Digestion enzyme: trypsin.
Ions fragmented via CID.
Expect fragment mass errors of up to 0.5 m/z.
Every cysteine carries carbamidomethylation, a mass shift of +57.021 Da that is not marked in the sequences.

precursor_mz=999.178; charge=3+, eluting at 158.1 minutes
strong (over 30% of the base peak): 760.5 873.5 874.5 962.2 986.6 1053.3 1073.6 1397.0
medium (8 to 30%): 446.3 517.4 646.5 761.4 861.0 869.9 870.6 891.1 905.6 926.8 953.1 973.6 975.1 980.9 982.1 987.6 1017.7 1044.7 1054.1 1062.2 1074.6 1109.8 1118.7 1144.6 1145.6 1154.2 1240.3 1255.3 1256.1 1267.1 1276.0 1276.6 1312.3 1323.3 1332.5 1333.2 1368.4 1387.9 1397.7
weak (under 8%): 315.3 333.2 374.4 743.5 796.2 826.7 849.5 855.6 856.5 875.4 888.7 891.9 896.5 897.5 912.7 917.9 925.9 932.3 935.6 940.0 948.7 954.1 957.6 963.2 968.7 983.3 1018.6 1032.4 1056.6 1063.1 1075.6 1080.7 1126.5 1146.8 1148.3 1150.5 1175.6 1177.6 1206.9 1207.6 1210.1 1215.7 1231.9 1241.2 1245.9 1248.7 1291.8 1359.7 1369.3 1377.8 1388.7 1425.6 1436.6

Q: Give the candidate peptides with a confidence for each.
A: IFLISDGSVAEDKFEEAASIINEALEGK
Estimated confidence: almost certain

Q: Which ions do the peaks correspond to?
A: 333.2 (y3), 446.3 (y4), 517.4 (y5), 646.5 (y6), 760.5 (y7), 873.5 (y8), 986.6 (y9), 1073.6 (y10), 1144.6 (y11), 1215.7 (y12), 1032.4 (y19(2+)), 1154.2 (y22(2+)), 1255.3 (y24(2+)), 1368.4 (y26(2+)), 826.7 (b15(2+)), 891.1 (b16(2+)), 926.8 (b17(2+)), 962.2 (b18(2+)), 1062.2 (b20(2+)), 1118.7 (b21(2+)), 1175.6 (b22(2+)), 1240.3 (b23(2+)), 1276.0 (b24(2+)), 1332.5 (b25(2+)), 1397.0 (b26(2+)), 1056.6 (y10-17), 953.1 (b18-18(2+)), 1053.3 (b20-18(2+)), 1109.8 (b21-18(2+)), 1323.3 (b25-18(2+)), 1387.9 (b26-18(2+)), 1267.1 (b24-17(2+) or b24-18(2+)), 761.4 (y7 iso1), 874.5 (y8 iso1), 987.6 (y9 iso1), 1074.6 (y10 iso1), 1145.6 (y11 iso1)

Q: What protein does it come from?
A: Small ribosomal subunit protein mS31 (A0A8W8JDX6), residues 517 to 544.